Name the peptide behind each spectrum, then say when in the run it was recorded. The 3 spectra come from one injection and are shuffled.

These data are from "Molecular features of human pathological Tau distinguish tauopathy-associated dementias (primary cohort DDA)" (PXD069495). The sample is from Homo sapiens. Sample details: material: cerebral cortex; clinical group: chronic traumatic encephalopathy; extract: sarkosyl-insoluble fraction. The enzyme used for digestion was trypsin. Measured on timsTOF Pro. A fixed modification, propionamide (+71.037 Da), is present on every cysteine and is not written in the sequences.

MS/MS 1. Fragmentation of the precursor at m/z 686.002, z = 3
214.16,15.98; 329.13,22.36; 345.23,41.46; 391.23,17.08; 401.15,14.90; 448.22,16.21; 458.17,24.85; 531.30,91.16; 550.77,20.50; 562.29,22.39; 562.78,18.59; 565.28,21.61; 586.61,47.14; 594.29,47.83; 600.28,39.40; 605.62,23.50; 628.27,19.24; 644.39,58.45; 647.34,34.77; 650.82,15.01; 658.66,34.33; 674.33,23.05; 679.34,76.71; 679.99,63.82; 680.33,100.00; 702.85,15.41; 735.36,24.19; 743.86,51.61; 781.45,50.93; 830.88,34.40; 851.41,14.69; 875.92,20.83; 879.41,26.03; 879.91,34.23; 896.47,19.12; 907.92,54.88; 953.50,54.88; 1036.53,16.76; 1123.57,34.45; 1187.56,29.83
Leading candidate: QIGPCEGISM[Oxidation]GDHLWVAR
Assignment confidence: 99%
Close rivals: nothing close
Peak annotations: a2 = 214.16, internal GPC = 329.13, y3 = 345.23, y6 2+ = 391.23, internal PCE = 401.15, internal GPCE = 458.17, y4 = 531.30, y9 2+ = 550.77, y10-CH4SO 2+ = 562.29, y15 3+ = 586.61, y10 2+ = 594.29, y16 3+ = 605.62, y5 = 644.39, y12-CH4SO 2+ = 647.34, y11 2+ = 650.82, y12 2+ = 679.34, p-H2O 3+ = 679.99, p-H2O 3+ 13C = 680.33, y13-NH3 2+ = 735.36, y13 2+ = 743.86, y6 = 781.45, y14 2+ = 830.88, b8-H2O = 851.41, y16-CH4SO 2+ = 875.92, y15 2+ = 879.41, y15 2+ 13C = 879.91, y7 = 896.47, y16 2+ = 907.92, y8 = 953.50, y9-CH4SO = 1036.53, y10-CH4SO = 1123.57, y10 = 1187.56
Recorded at 58.0 min

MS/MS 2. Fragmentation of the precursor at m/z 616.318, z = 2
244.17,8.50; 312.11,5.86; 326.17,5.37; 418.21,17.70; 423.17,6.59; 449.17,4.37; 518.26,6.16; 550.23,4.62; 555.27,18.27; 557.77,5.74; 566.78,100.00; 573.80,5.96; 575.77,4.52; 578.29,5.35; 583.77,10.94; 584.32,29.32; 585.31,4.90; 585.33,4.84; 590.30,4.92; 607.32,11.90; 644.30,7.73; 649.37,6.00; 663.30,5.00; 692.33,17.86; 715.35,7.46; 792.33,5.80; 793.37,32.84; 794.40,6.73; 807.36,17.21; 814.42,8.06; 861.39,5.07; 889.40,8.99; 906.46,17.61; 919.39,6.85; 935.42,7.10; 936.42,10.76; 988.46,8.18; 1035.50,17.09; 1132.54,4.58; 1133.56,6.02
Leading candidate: VPEITHHCPK
Assignment confidence: 99%
Close rivals: nothing close
Peak annotations: y2 = 244.17, internal HC = 312.11, b3 = 326.17, y3 = 418.21, internal HHC = 449.17, y8 2+ = 518.26, y4 = 555.27, y9-H2O 2+ = 557.77, y9 2+ = 566.78, internal PEITH = 578.29, p-H2O 2+ = 607.32, y5 = 692.33, internal PEITHH = 715.35, y6 = 793.37, b7 = 814.42, y7 = 906.46, b8 = 988.46, y8 = 1035.50, y9 = 1132.54
Recorded at 9.2 min

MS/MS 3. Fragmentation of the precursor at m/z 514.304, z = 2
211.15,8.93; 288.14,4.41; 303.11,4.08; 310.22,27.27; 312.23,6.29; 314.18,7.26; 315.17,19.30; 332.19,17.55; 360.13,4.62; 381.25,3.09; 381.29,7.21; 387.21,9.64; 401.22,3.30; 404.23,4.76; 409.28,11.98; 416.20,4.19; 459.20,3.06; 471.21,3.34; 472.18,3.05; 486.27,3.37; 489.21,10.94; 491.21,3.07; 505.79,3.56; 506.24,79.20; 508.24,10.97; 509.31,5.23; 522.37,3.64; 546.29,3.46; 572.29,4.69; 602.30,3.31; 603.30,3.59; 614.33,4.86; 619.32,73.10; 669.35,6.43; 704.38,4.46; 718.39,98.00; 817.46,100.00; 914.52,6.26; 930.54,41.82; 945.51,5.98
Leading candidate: PLVVICQGK
Assignment confidence: 99%
Close rivals: nothing close
Peak annotations: b2 = 211.15, internal IC = 288.14, internal CQ = 303.11, b3 = 310.22, internal LVV = 312.23, y3-H2O = 314.18, y3-NH3 = 315.17, y3 = 332.19, internal CQG = 360.13, a4 = 381.29, internal VIC = 387.21, b4 = 409.28, internal VVIC = 486.27, y4-NH3 = 489.21, p-NH3 2+ = 505.79, y4 = 506.24, b5 = 522.37, y5-NH3 = 602.30, y5 = 619.32, y6 = 718.39, y7 = 817.46, y8 = 930.54
Recorded at 45.0 min